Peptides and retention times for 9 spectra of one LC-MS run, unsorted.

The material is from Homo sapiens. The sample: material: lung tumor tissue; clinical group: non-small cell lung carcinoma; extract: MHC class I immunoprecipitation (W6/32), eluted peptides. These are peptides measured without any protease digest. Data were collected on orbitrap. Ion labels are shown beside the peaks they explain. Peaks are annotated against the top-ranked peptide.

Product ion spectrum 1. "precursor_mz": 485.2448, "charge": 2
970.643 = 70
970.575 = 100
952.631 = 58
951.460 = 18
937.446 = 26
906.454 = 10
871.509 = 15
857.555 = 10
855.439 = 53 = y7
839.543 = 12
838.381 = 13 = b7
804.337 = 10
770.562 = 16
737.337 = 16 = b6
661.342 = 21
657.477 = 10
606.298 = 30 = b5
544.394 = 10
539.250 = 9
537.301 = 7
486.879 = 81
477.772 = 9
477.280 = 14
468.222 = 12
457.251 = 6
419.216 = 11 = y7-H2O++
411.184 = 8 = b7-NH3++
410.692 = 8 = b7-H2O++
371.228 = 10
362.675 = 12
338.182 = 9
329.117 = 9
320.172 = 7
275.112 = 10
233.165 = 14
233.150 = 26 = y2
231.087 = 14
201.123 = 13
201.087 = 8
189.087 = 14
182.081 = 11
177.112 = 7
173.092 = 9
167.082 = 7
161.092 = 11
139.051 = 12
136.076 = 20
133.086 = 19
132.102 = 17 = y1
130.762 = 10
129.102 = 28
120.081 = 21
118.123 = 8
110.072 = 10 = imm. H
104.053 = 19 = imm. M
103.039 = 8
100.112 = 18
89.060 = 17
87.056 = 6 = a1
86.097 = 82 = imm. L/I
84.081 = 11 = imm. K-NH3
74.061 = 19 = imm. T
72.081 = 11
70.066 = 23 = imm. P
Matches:
- NPKEHMTL (confidence 0.90)
Retention time: 39.5 min

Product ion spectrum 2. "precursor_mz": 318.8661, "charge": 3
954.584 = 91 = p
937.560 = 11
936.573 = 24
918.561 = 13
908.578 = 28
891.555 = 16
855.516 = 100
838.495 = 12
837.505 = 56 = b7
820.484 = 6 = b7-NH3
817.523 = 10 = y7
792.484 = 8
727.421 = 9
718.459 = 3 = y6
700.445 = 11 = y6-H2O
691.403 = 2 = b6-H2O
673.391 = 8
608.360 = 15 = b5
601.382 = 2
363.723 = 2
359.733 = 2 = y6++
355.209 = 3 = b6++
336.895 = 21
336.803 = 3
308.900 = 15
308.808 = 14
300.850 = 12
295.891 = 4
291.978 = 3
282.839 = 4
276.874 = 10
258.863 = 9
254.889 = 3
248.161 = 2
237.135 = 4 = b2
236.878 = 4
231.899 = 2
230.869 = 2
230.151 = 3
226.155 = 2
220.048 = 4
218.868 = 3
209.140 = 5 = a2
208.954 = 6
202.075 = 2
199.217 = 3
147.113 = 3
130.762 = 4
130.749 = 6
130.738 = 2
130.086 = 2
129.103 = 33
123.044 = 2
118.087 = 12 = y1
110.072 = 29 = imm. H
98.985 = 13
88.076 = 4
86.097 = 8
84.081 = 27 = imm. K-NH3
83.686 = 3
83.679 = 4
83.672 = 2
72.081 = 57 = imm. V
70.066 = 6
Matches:
- HVRSKTKV (confidence 0.99)
Retention time: 12.1 min

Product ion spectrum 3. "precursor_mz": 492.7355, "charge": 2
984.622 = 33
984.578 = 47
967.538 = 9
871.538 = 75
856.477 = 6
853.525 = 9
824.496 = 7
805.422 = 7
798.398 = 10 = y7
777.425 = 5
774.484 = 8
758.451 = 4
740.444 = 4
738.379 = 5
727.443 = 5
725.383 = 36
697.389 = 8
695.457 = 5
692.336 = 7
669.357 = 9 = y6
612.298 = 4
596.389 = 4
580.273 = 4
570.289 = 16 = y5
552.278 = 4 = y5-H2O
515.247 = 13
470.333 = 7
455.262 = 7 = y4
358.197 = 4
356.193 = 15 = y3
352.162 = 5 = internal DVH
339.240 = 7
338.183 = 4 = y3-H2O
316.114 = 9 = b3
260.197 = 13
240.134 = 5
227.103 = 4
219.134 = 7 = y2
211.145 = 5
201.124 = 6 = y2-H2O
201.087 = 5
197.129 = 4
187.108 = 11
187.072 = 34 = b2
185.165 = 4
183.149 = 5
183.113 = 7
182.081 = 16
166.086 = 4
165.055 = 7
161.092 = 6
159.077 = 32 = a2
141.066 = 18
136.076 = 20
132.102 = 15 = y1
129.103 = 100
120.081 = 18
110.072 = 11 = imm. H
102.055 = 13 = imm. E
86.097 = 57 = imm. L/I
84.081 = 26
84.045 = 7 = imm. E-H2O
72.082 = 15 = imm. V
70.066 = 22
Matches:
- GEEVDVHSL (confidence 0.99)
Probable co-eluting peptide: KEEGAPLKL (2+), giving y2 260.197, y4 470.333, b5 515.247, b6 612.298, b7 725.383, y8 856.477
Retention time: 49.8 min

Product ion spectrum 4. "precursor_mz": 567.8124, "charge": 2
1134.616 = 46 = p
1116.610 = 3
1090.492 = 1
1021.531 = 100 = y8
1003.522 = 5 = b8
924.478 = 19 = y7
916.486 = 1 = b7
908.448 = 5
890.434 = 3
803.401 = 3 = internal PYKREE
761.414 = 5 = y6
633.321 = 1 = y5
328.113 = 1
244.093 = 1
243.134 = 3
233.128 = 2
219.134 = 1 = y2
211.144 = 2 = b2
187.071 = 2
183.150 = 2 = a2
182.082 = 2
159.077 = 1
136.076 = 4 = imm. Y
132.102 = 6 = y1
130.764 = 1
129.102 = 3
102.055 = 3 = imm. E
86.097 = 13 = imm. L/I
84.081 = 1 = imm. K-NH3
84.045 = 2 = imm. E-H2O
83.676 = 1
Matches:
- IPYKREESL (confidence 0.99)
Retention time: 37.7 min

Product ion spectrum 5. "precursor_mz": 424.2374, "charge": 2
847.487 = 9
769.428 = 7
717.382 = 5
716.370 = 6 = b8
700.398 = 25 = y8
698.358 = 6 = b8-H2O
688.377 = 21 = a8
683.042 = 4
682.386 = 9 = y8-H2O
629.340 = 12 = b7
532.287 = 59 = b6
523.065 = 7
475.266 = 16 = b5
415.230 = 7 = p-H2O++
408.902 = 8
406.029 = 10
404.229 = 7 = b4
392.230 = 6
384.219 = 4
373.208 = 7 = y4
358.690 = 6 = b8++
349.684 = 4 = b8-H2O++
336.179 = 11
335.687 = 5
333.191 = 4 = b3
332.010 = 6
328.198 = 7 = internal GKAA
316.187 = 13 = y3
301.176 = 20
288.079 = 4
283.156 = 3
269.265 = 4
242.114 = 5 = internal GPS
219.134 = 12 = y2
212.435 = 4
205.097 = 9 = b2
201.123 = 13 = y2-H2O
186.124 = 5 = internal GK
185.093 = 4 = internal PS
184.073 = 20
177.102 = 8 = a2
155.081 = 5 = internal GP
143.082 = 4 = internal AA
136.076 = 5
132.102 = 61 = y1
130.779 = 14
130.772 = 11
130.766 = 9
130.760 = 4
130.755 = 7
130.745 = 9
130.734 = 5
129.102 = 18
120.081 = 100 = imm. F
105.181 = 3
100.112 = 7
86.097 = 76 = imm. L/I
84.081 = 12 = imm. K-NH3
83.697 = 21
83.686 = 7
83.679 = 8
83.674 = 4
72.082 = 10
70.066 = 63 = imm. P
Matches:
- FGKAAGPSL (confidence 0.99)
Retention time: 46.6 min

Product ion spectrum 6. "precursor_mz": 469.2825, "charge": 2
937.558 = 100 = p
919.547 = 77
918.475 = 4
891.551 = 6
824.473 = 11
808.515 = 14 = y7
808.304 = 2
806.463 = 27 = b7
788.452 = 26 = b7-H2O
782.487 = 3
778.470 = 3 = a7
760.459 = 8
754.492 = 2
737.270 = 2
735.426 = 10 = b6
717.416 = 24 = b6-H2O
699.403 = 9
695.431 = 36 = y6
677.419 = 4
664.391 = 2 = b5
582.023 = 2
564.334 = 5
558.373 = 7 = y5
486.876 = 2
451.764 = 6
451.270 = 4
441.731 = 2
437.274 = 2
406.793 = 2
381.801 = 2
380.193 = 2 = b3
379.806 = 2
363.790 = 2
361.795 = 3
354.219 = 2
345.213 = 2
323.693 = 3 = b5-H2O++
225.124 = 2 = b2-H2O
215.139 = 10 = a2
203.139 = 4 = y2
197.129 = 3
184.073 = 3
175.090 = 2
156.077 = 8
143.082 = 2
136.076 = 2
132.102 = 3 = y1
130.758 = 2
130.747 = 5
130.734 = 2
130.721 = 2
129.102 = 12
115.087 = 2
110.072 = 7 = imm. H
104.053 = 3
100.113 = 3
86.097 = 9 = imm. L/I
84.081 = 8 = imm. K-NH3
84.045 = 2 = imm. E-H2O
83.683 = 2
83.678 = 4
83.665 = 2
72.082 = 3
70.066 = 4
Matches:
- ELHRKAAL (confidence 0.99)
Retention time: 23.2 min

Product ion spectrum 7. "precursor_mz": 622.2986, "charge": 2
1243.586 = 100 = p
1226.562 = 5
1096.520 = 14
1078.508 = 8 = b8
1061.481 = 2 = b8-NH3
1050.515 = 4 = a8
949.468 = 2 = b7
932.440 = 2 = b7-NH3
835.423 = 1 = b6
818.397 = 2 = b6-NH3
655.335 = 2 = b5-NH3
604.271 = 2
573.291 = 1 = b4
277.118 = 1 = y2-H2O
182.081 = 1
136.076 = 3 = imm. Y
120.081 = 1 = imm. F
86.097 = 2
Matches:
- RRMEVYNEF (confidence 0.99)
Retention time: 54.3 min

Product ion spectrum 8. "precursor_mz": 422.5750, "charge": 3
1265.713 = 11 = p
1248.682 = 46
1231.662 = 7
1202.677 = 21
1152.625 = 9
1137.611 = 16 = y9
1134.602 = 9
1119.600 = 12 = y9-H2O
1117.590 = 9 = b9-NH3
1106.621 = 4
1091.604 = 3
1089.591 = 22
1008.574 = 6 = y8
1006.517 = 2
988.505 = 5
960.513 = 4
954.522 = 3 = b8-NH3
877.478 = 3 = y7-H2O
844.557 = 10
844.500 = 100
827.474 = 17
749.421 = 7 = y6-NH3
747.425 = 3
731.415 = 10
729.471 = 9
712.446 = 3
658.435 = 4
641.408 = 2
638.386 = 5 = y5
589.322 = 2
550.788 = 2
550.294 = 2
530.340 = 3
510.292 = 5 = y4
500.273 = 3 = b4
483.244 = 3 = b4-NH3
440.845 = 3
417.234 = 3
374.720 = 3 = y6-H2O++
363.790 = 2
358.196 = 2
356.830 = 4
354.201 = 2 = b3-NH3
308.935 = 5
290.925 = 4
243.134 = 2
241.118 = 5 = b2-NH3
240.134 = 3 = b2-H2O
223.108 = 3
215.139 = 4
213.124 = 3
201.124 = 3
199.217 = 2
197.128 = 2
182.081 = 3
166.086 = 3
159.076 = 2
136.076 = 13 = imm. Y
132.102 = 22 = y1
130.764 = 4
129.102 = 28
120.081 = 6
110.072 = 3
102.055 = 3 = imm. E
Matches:
- KELEQKKSYL (confidence 0.99)
Retention time: 33.9 min

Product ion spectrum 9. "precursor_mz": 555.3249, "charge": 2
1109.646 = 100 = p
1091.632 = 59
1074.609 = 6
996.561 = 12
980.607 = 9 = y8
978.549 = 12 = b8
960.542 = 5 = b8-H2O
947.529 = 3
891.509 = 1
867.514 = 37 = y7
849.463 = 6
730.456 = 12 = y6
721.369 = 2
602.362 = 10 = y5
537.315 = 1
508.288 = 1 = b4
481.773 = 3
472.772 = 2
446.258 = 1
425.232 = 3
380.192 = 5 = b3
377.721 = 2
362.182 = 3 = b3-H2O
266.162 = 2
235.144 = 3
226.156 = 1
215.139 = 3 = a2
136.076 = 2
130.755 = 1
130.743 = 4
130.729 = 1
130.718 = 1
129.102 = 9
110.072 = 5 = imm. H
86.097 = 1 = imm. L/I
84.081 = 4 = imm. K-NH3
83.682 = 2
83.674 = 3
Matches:
- ELHKKRGEL (confidence 0.98)
Retention time: 16.6 min